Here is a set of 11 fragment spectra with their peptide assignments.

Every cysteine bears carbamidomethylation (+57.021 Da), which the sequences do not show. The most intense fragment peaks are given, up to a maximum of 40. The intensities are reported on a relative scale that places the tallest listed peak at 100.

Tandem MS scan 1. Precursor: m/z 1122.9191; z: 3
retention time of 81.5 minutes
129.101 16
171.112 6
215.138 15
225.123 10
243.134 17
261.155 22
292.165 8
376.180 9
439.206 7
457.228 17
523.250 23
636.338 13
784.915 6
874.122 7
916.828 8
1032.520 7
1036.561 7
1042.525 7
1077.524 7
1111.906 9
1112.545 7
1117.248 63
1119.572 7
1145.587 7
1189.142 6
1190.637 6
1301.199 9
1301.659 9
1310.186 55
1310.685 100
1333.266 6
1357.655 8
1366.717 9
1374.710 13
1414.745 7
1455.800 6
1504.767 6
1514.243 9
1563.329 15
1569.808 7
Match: [Acetyl]-SIVDYKPNLDLLEQQHQLIQEALIFDNK
Confidence: 90%
Mods: acetylation on the N-terminus | Calculated monoisotopic mass: 3365.7507 Da | Precursor mass error: -4.5 ppm | Measured neutral mass: 3365.735 Da
Interpreted peaks:
129.101 16 (y1-H2O)
171.112 6 (unknown)
215.138 15 (a2)
225.123 10 (b2-H2O)
243.134 17 (b2)
261.155 22 (y2)
292.165 8 (internal YK)
376.180 9 (y3)
439.206 7 (unknown)
457.228 17 (b4)
523.250 23 (y4)
636.338 13 (y5)
784.915 6 (y13^2)
874.122 7 (unknown)
916.828 8 (unknown)
1032.520 7 (b17^2)
1036.561 7 (unknown)
1042.525 7 (unknown)
1077.524 7 (unknown)
1111.906 9 (unknown)
1112.545 7 (unknown)
1117.248 63 (precursor-NH3^3)
1119.572 7 (unknown)
1145.587 7 (b19^2)
1189.142 6 (unknown)
1190.637 6 (y10)
1301.199 9 (y22-H2O^2)
1301.659 9 (y22-NH3^2)
1310.186 55 (y22^2)
1310.685 100 (y22^2 isotope)
1333.266 6 (unknown)
1357.655 8 (unknown)
1366.717 9 (unknown)
1374.710 13 (unknown)
1414.745 7 (y12-NH3)
1455.800 6 (unknown)
1504.767 6 (y25-NH3^2)
1514.243 9 (unknown)
1563.329 15 (unknown)
1569.808 7 (unknown)

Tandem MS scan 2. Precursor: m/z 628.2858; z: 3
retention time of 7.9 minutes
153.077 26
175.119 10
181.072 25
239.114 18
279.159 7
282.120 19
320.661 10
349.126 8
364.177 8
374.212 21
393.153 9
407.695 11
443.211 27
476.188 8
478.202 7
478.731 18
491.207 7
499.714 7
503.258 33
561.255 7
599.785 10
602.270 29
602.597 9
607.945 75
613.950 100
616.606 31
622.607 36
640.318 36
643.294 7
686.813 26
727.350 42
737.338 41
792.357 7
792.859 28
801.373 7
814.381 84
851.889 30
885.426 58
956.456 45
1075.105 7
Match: [Carbamyl]-HTQTSSGGQAASSHEQAR
Confidence: 99%
Mods: carbamylation on the N-terminus | Calculated monoisotopic mass: 1881.8314 Da | Precursor mass error: +2.2 ppm | Measured neutral mass: 1881.836 Da
Interpreted peaks:
153.077 26 (a1)
175.119 10 (y1)
181.072 25 (b1)
239.114 18 (unknown)
279.159 7 (unknown)
282.120 19 (b2)
320.661 10 (y5^2)
349.126 8 (unknown)
364.177 8 (y6^2)
374.212 21 (y3)
393.153 9 (b3-NH3)
407.695 11 (y7^2)
443.211 27 (y8^2)
476.188 8 (unknown)
478.202 7 (unknown)
478.731 18 (y9^2)
491.207 7 (b10-NH3^2)
499.714 7 (b10^2)
503.258 33 (y4)
561.255 7 (unknown)
599.785 10 (y12^2)
602.270 29 (unknown)
602.597 9 (unknown)
607.945 75 (unknown)
613.950 100 (unknown)
616.606 31 (unknown)
622.607 36 (precursor-NH3^3)
640.318 36 (y5)
643.294 7 (y13^2)
686.813 26 (y14^2)
727.350 42 (y6)
737.338 41 (y15^2)
792.357 7 (y16-H2O^2)
792.859 28 (y16-NH3^2)
801.373 7 (y16^2)
814.381 84 (y7)
851.889 30 (y17^2)
885.426 58 (y8)
956.456 45 (y9)
1075.105 7 (unknown)

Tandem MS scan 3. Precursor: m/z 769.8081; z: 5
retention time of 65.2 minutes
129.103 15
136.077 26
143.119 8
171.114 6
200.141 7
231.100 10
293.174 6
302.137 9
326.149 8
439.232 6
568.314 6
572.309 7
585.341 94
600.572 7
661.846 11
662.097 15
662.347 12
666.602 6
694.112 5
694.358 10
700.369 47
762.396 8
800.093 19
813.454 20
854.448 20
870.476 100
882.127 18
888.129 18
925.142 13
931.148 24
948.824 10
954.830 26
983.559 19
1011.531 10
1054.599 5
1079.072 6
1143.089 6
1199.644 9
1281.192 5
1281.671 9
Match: AKKEDGNKAFKEGNYKLAYELYTEALGIDPNNIK
Confidence: 90%
Mods: none | Calculated monoisotopic mass: 3843.9683 Da | Precursor mass error: +9.3 ppm | Measured neutral mass: 3844.004 Da
Interpreted peaks:
129.103 15 (y1-H2O)
136.077 26 (Imm-Y)
143.119 8 (internal LG-CO)
171.114 6 (internal LG)
200.141 7 (b2)
231.100 10 (internal TE)
293.174 6 (y5^2)
302.137 9 (internal TEA)
326.149 8 (internal PNN)
439.232 6 (internal PNNI)
568.314 6 (y5-NH3)
572.309 7 (b5)
585.341 94 (y5)
600.572 7 (unknown)
661.846 11 (unknown)
662.097 15 (unknown)
662.347 12 (unknown)
666.602 6 (unknown)
694.112 5 (unknown)
694.358 10 (unknown)
700.369 47 (y6)
762.396 8 (b20^3)
800.093 19 (b21^3)
813.454 20 (y7)
854.448 20 (b22^3)
870.476 100 (y8)
882.127 18 (unknown)
888.129 18 (b23^3)
925.142 13 (unknown)
931.148 24 (b24^3)
948.824 10 (unknown)
954.830 26 (b25^3)
983.559 19 (y9)
1011.531 10 (b27^3)
1054.599 5 (y10)
1079.072 6 (unknown)
1143.089 6 (b20^2)
1199.644 9 (b21^2)
1281.192 5 (unknown)
1281.671 9 (unknown)

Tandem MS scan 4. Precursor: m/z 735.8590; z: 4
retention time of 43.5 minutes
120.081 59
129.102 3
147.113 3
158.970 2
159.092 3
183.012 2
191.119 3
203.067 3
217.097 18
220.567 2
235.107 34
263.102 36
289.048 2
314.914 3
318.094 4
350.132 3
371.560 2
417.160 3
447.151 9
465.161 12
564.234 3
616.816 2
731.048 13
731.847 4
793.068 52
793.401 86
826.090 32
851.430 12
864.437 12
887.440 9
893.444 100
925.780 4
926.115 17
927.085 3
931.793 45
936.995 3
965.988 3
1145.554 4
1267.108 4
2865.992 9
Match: FDSDVGEYRAVTELGRPVAESWNSQK
Confidence: 90%
Mods: none | Calculated monoisotopic mass: 2939.4050 Da | Precursor mass error: +0.7 ppm | Measured neutral mass: 2939.407 Da
Interpreted peaks:
120.081 59 (Imm-F)
129.102 3 (y1-H2O)
147.113 3 (y1)
158.970 2 (unknown)
159.092 3 (Imm-W)
183.012 2 (unknown)
191.119 3 (unknown)
203.067 3 (internal DS)
217.097 18 (unknown)
220.567 2 (unknown)
235.107 34 (a2)
263.102 36 (b2)
289.048 2 (unknown)
314.914 3 (unknown)
318.094 4 (internal DSD)
350.132 3 (b3)
371.560 2 (unknown)
417.160 3 (internal DSDV)
447.151 9 (b4-H2O)
465.161 12 (b4)
564.234 3 (b5)
616.816 2 (unknown)
731.048 13 (y19^3)
731.847 4 (unknown)
793.068 52 (y21^3)
793.401 86 (y21^3 isotope)
826.090 32 (y22^3)
851.430 12 (y15^2)
864.437 12 (y23^3)
887.440 9 (unknown)
893.444 100 (y24^3)
925.780 4 (unknown)
926.115 17 (unknown)
927.085 3 (unknown)
931.793 45 (y25^3)
936.995 3 (unknown)
965.988 3 (unknown)
1145.554 4 (y10)
1267.108 4 (unknown)
2865.992 9 (unknown)

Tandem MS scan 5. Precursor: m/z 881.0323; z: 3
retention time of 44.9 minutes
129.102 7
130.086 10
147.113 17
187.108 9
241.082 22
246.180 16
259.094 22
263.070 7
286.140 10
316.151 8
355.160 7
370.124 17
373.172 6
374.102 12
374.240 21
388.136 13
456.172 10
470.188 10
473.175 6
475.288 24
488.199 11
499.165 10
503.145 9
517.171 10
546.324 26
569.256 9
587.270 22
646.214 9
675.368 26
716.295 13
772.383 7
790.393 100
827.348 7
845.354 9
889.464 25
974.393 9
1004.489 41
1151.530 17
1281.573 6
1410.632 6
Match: GDLSDVEEEEEEEM[Oxidation]DVDEATGAVK
Confidence: 99%
Mods: oxidation on M14 | Calculated monoisotopic mass: 2640.0756 Da | Precursor mass error: -0.2 ppm | Measured neutral mass: 2640.075 Da
Interpreted peaks:
129.102 7 (y1-H2O)
130.086 10 (y1-NH3)
147.113 17 (y1)
187.108 9 (unknown)
241.082 22 (internal EE-H2O)
246.180 16 (y2)
259.094 22 (internal EE)
263.070 7 (internal M[Oxidation]D)
286.140 10 (b3)
316.151 8 (internal DLS)
355.160 7 (b4-H2O)
370.124 17 (internal EEE-H2O)
373.172 6 (b4)
374.102 12 (unknown)
374.240 21 (y4)
388.136 13 (internal EEE)
456.172 10 (unknown)
470.188 10 (b5-H2O)
473.175 6 (unknown)
475.288 24 (y5)
488.199 11 (b5)
499.165 10 (unknown)
503.145 9 (unknown)
517.171 10 (unknown)
546.324 26 (y6)
569.256 9 (b6-H2O)
587.270 22 (b6)
646.214 9 (unknown)
675.368 26 (y7)
716.295 13 (unknown)
772.383 7 (y8-H2O)
790.393 100 (y8)
827.348 7 (b8-H2O)
845.354 9 (b8)
889.464 25 (y9)
974.393 9 (b9)
1004.489 41 (y10)
1151.530 17 (y11)
1281.573 6 (unknown)
1410.632 6 (unknown)

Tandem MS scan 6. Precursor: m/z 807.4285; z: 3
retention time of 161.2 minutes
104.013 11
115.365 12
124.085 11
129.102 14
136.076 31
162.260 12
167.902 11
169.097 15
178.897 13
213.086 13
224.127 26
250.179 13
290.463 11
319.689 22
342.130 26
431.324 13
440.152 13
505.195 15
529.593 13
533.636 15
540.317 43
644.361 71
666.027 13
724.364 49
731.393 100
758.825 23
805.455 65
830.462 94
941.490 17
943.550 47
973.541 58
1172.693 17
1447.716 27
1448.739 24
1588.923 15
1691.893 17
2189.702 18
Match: [Carbamyl]-ASKPLPPAPAPDEYLVSPITGEK
Confidence: 90%
Mods: carbamylation on the N-terminus | Calculated monoisotopic mass: 2419.2635 Da | Precursor mass error: +0.1 ppm | Measured neutral mass: 2419.264 Da
Interpreted peaks:
104.013 11 (unknown)
115.365 12 (unknown)
124.085 11 (unknown)
129.102 14 (y1-H2O)
136.076 31 (Imm-Y)
162.260 12 (unknown)
167.902 11 (unknown)
169.097 15 (internal PA)
178.897 13 (unknown)
213.086 13 (internal PD)
224.127 26 (unknown)
250.179 13 (unknown)
290.463 11 (unknown)
319.689 22 (unknown)
342.130 26 (internal PDE)
431.324 13 (unknown)
440.152 13 (unknown)
505.195 15 (internal PDEY)
529.593 13 (unknown)
533.636 15 (unknown)
540.317 43 (b5)
644.361 71 (y6)
666.027 13 (unknown)
724.364 49 (y13^2)
731.393 100 (y7)
758.825 23 (unknown)
805.455 65 (b8)
830.462 94 (y8)
941.490 17 (unknown)
943.550 47 (y9)
973.541 58 (b10)
1172.693 17 (unknown)
1447.716 27 (y13)
1448.739 24 (unknown)
1588.923 15 (unknown)
1691.893 17 (unknown)
2189.702 18 (unknown)

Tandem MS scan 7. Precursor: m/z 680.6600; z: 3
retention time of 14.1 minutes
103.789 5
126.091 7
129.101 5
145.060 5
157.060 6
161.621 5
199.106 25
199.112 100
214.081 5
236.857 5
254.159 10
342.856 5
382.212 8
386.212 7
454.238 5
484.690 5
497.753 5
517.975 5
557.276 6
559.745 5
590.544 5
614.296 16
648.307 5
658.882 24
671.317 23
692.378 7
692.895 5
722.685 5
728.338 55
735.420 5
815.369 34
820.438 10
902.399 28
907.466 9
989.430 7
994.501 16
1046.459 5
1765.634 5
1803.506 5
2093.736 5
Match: [Acetyl]-RPGPGGKAGSSGSSSGGGGGGPGGR
Confidence: 90%
Mods: acetylation on the N-terminus | Calculated monoisotopic mass: 2038.9529 Da | Precursor mass error: +2.6 ppm | Measured neutral mass: 2038.958 Da
Interpreted peaks:
103.789 5 (unknown)
126.091 7 (unknown)
129.101 5 (unknown)
145.060 5 (internal GS)
157.060 6 (unknown)
161.621 5 (unknown)
199.106 25 (unknown)
199.112 100 (unknown)
214.081 5 (unknown)
236.857 5 (unknown)
254.159 10 (unknown)
342.856 5 (unknown)
382.212 8 (b8^2)
386.212 7 (y4)
454.238 5 (b10^2)
484.690 5 (unknown)
497.753 5 (b11^2)
517.975 5 (unknown)
557.276 6 (y7)
559.745 5 (unknown)
590.544 5 (unknown)
614.296 16 (y8)
648.307 5 (unknown)
658.882 24 (unknown)
671.317 23 (y9)
692.378 7 (b7)
692.895 5 (unknown)
722.685 5 (unknown)
728.338 55 (y10)
735.420 5 (unknown)
815.369 34 (y11)
820.438 10 (b9)
902.399 28 (y12)
907.466 9 (b10)
989.430 7 (y13)
994.501 16 (b11)
1046.459 5 (y14)
1765.634 5 (unknown)
1803.506 5 (unknown)
2093.736 5 (unknown)

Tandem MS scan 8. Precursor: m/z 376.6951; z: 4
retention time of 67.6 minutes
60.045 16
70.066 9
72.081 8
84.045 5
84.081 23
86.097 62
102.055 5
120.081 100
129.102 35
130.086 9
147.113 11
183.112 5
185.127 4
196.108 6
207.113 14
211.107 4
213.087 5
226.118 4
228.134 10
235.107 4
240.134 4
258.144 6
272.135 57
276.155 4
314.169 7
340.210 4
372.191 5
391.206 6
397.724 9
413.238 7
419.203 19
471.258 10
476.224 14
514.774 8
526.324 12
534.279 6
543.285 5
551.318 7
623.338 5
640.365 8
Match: RDFGSFDKFKEK
Confidence: 99%
Mods: none | Calculated monoisotopic mass: 1502.7518 Da | Precursor mass error: -0.3 ppm | Measured neutral mass: 1502.751 Da
Interpreted peaks:
60.045 16 (Imm-S)
70.066 9 (unknown)
72.081 8 (unknown)
84.045 5 (Imm-E-H2O)
84.081 23 (Imm-K-NH3)
86.097 62 (unknown)
102.055 5 (Imm-E)
120.081 100 (Imm-F)
129.102 35 (y1-H2O)
130.086 9 (y1-NH3)
147.113 11 (y1)
183.112 5 (unknown)
185.127 4 (unknown)
196.108 6 (unknown)
207.113 14 (internal SF-CO)
211.107 4 (unknown)
213.087 5 (unknown)
226.118 4 (unknown)
228.134 10 (unknown)
235.107 4 (internal SF)
240.134 4 (unknown)
258.144 6 (y2-H2O)
272.135 57 (b2)
276.155 4 (y2)
314.169 7 (unknown)
340.210 4 (y5^2)
372.191 5 (precursor-H2O^4)
391.206 6 (a3)
397.724 9 (y6^2)
413.238 7 (unknown)
419.203 19 (b3)
471.258 10 (y7^2)
476.224 14 (b4)
514.774 8 (y8^2)
526.324 12 (unknown)
534.279 6 (y9-H2O^2)
543.285 5 (y9^2)
551.318 7 (y4)
623.338 5 (unknown)
640.365 8 (unknown)

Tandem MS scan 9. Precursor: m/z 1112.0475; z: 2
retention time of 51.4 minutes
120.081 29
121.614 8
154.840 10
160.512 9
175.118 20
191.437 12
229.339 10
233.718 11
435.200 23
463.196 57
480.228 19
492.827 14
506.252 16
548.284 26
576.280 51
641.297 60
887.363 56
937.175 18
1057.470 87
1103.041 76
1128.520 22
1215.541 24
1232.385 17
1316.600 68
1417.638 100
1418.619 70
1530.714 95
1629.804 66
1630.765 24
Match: QFGFIVLTTSAGIMDHEEAR picked at isotope +1
Confidence: 90%
Mods: none | Calculated monoisotopic mass: 2221.0838 Da | Measured neutral mass: 2222.080 Da (M+1 peak)
Interpreted peaks:
120.081 29 (Imm-F)
121.614 8 (unknown)
154.840 10 (unknown)
160.512 9 (unknown)
175.118 20 (y1)
191.437 12 (unknown)
229.339 10 (unknown)
233.718 11 (unknown)
435.200 23 (unknown)
463.196 57 (b4-NH3)
480.228 19 (b4)
492.827 14 (unknown)
506.252 16 (unknown)
548.284 26 (unknown)
576.280 51 (b5-NH3)
641.297 60 (y5)
887.363 56 (y7)
937.175 18 (unknown)
1057.470 87 (y9)
1103.041 76 (precursor-NH3^2)
1128.520 22 (y10)
1215.541 24 (y11)
1232.385 17 (unknown)
1316.600 68 (y12)
1417.638 100 (y13)
1418.619 70 (unknown)
1530.714 95 (y14)
1629.804 66 (y15)
1630.765 24 (unknown)

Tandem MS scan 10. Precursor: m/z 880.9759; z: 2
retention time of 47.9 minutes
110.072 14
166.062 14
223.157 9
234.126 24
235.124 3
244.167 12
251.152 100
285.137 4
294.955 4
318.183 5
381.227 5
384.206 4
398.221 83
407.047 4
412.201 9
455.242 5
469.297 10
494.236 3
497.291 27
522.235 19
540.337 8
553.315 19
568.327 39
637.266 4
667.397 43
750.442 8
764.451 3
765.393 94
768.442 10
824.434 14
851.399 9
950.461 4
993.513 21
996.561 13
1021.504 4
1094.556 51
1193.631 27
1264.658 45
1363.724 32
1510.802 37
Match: LHFVAVTLDPDTAHPK
Confidence: 99%
Mods: none | Calculated monoisotopic mass: 1759.9257 Da | Precursor mass error: +6.5 ppm | Measured neutral mass: 1759.937 Da
Interpreted peaks:
110.072 14 (Imm-H)
166.062 14 (unknown)
223.157 9 (a2)
234.126 24 (unknown)
235.124 3 (unknown)
244.167 12 (y2)
251.152 100 (b2)
285.137 4 (internal HF)
294.955 4 (unknown)
318.183 5 (internal FVA)
381.227 5 (y3)
384.206 4 (internal HFV)
398.221 83 (b3)
407.047 4 (unknown)
412.201 9 (unknown)
455.242 5 (internal HFVA)
469.297 10 (a4)
494.236 3 (unknown)
497.291 27 (b4)
522.235 19 (internal PDTAH)
540.337 8 (a5)
553.315 19 (y5)
568.327 39 (b5)
637.266 4 (unknown)
667.397 43 (b6)
750.442 8 (b7-H2O)
764.451 3 (unknown)
765.393 94 (y7)
768.442 10 (b7)
824.434 14 (y15^2)
851.399 9 (unknown)
950.461 4 (unknown)
993.513 21 (y9)
996.561 13 (b9)
1021.504 4 (unknown)
1094.556 51 (y10)
1193.631 27 (y11)
1264.658 45 (y12)
1363.724 32 (y13)
1510.802 37 (y14)

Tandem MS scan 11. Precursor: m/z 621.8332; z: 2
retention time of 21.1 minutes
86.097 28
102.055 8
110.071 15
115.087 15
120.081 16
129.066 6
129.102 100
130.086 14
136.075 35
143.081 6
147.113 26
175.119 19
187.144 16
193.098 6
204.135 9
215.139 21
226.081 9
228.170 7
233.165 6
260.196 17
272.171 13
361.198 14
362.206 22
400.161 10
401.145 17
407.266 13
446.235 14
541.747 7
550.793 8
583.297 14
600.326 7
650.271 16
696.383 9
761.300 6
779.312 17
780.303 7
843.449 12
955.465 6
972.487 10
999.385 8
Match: [Carbamyl]-VKEFLHNQGK
Confidence: 99%
Mods: carbamylation on the N-terminus | Calculated monoisotopic mass: 1241.6517 Da | Precursor mass error: +0.1 ppm | Measured neutral mass: 1241.652 Da
Interpreted peaks:
86.097 28 (Imm-L/I)
102.055 8 (Imm-E)
110.071 15 (Imm-H)
115.087 15 (a1)
120.081 16 (Imm-F)
129.066 6 (unknown)
129.102 100 (y1-H2O)
130.086 14 (y1-NH3)
136.075 35 (unknown)
143.081 6 (b1)
147.113 26 (y1)
175.119 19 (unknown)
187.144 16 (unknown)
193.098 6 (unknown)
204.135 9 (y2)
215.139 21 (unknown)
226.081 9 (unknown)
228.170 7 (unknown)
233.165 6 (unknown)
260.196 17 (unknown)
272.171 13 (unknown)
361.198 14 (unknown)
362.206 22 (unknown)
400.161 10 (unknown)
401.145 17 (unknown)
407.266 13 (unknown)
446.235 14 (y4)
541.747 7 (unknown)
550.793 8 (y9^2)
583.297 14 (y5)
600.326 7 (unknown)
650.271 16 (unknown)
696.383 9 (y6)
761.300 6 (unknown)
779.312 17 (unknown)
780.303 7 (unknown)
843.449 12 (y7)
955.465 6 (y8-NH3)
972.487 10 (y8)
999.385 8 (unknown)

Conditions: Source species: Homo sapiens. Protein digestion was performed with trypsin. How were the ions fragmented? By HCD.